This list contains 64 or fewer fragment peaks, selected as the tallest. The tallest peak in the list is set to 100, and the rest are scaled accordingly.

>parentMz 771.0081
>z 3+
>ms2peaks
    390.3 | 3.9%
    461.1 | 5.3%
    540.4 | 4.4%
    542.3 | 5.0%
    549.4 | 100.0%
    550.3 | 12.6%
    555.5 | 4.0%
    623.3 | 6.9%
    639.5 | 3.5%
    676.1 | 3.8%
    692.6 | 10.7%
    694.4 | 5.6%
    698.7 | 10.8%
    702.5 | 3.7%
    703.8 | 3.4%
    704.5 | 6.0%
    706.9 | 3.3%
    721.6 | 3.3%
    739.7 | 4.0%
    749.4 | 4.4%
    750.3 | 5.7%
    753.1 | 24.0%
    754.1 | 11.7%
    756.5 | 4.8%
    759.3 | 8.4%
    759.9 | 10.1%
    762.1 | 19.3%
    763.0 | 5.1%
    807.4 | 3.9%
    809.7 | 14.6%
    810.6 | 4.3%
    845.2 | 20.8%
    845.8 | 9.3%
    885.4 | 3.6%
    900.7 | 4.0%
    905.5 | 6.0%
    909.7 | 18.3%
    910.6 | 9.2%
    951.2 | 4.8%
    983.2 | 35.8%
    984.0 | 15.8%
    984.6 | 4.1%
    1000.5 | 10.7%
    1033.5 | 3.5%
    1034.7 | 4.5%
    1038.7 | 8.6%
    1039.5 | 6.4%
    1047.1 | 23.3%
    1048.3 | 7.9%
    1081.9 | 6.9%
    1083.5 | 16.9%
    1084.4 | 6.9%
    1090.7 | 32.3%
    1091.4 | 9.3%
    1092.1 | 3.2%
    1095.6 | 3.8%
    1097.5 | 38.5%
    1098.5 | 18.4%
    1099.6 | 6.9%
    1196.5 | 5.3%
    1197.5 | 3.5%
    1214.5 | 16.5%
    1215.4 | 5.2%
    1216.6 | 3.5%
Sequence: MSQFEALM[+15.9949]EMPPFEDHVEK
Estimated confidence: 0.95
Other possibilities: MSQFEALMEM[+15.9949]PPFEDHVEK (prob. 0.05)
Positional isomers that this scan does not fully resolve.
Modifications: oxidation on M8
Error: +0.8 ppm
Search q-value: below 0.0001
Precursor neutral mass: 2310.002 Da
Order not fixed by the main ion series: M8-E9, P12-F13, E14-K19
Peak labels (first sequence):
| m/z | ion |
|---|---|
| 549.4 | y9++ |
| 1097.5 | y9 |
| 983.2 | y16++ |
| 1090.7 | y18++ |
| 753.1 | y12++ |
| 1047.1 | y17++ |
| 845.2 | y14++ |
| 1098.5 | y9 iso1 |
| 909.7 | y15++ |
| 1083.5 | b9 |
| 1214.5 | b10 |
| 809.7 | y13++ |
| 698.7 | y17+++ |
| 1000.5 | y8 |
| 1084.4 | b9 iso1 |
| 623.3 | b5 |
| 694.4 | b6 |
| 1196.5 | b10-H2O |
| 1215.4 | b10 iso1 |
| 542.3 | b9++ |
| 756.5 | y6 |
| 807.4 | b7 |
| 885.4 | y7-H2O |
| 1197.5 | b10-H2O iso1 |

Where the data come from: Species in the dataset: Bathymodiolus thermophilus and Bathymodiolus azoricus. Experimental condition: material: gill tissue. Proteins were subjected to digestion with trypsin. Fragment m/z values are accurate only to about 0.5.